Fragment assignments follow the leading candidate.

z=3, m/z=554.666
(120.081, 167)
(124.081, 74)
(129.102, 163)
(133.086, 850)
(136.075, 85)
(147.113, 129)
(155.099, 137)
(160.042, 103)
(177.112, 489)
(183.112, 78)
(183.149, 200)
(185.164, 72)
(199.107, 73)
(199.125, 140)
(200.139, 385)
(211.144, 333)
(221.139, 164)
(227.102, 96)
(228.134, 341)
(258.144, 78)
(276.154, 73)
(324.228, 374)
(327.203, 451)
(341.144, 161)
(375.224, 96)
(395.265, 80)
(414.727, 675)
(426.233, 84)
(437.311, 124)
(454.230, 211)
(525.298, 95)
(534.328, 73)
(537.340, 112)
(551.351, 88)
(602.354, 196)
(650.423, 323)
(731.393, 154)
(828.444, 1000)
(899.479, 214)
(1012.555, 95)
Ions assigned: y1 +K = 147.113, y2 +E = 276.154, y3 +V = 375.224, y5 +NL = 602.354, y6 +E = 731.393, y7 +P = 828.444, y7++ = 414.727, y8 +A = 899.479, b2 +NL = 228.134, b3 +V = 327.203, b5 +PL = 537.340, b6 +L = 650.423, y1-H2O = 129.102, y2-H2O = 258.144, a2 = 200.139, internal PL-CO = 183.149, internal PE-CO = 199.107, internal PL = 211.144, internal PE = 227.102, internal PLL = 324.228, internal PEN = 341.144, internal LLAP = 395.265, internal PLLL = 437.311, internal PENL = 454.230
Candidate: NLVPLLLAPENLVEK
How sure: very high
Mods: none | Monoisotopic mass: 1660.9764 Da | Intensity explained: 68% | Bond coverage: 11 of 14 | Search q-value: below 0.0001 | Protein: Atlastin GTPase 2 (ATL2, A0AAA9RX89) | Residues: 326-340 | Order taken from the database: N1-L2, P4-L5, N11-L12

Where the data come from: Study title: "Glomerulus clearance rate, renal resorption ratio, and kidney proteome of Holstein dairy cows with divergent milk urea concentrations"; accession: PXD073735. Sample species: Bos taurus. Sample conditions: strain: German Holstein; material: kidney cortex and medulla; medium: total mixed ration, 15% crude protein. Peptides were produced with trypsin as the protease. Mass spectrometer used: Q Exactive HF.